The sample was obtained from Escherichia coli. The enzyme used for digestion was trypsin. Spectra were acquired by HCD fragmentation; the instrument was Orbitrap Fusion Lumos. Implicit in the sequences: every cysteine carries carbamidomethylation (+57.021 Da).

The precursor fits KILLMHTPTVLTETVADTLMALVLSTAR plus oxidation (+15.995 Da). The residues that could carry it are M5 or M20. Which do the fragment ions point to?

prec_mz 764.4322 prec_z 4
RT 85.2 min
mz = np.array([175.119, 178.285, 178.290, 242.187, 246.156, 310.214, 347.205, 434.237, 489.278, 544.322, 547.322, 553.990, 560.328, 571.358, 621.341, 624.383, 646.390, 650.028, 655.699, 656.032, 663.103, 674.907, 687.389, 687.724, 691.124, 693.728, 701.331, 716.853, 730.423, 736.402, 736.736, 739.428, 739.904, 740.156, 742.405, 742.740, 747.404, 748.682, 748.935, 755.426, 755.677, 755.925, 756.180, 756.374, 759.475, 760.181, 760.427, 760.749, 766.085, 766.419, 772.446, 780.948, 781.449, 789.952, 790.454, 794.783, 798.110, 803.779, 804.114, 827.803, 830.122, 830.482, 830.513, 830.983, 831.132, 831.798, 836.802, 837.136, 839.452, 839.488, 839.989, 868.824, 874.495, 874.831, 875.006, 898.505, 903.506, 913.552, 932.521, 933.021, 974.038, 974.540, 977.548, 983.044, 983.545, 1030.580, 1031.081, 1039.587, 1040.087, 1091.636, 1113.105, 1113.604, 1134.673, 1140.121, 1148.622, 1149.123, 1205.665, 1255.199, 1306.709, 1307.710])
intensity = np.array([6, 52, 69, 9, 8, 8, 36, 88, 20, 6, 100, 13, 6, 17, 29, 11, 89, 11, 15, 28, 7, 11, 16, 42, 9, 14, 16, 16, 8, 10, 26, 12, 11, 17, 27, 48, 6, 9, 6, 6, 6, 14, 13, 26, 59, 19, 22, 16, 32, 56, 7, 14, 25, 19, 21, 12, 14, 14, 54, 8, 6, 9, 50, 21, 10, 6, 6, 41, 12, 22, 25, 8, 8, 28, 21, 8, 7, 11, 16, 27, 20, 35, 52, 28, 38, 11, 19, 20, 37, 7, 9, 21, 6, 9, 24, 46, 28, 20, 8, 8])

A modification at M20 accounts for b15^2 at 839.488, y9 at 977.548 and b18^2 at 983.044, whereas one at M5 does not. The modification lies on M20, hence KILLMHTPTVLTETVADTLM(ox)ALVLSTAR.

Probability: 0.99
Marked peaks: y1 (175.119), b2 (242.187), y2 (246.156), y3 (347.205), y4 (434.237), y9^2 (489.278), y5 (547.322), b11^2 (624.383), y6 (646.390), b18^3 (655.699), b18^3+i (656.032), b12^2 (674.907), b13-18^2 (730.423), b13^2 (739.428), b20^3 (742.405), b20^3+i (742.740), y7 (759.475), prec-17^4 (760.181), prec-17^4+i (760.427), b21^3 (766.085), b21^3+i (766.419), b14-18^2 (780.948), b14-18^2+i (781.449), b14^2 (789.952), b14^2+i (790.454), b22^3 (803.779), b15-18^2 (830.482), y8 (830.513), b23^3 (836.802), b15^2 (839.488), b15^2+i (839.989), b24^3 (874.495), b16^2 (875.006), b25^3 (903.506), y9-64 (913.552), b17^2 (932.521), b17^2+i (933.021), b18-18^2 (974.038), b18-18^2+i (974.540), y9 (977.548), b18^2 (983.044), b18^2+i (983.545), b19-18^2 (1030.580), b19-17^2 (1031.081), b19^2 (1039.587), b19^2+i (1040.087), b20^2 (1113.105), b20^2+i (1113.604), b10 (1134.673), b21^2 (1148.622), b21^2+i (1149.123), y12 (1306.709), y12+i (1307.710)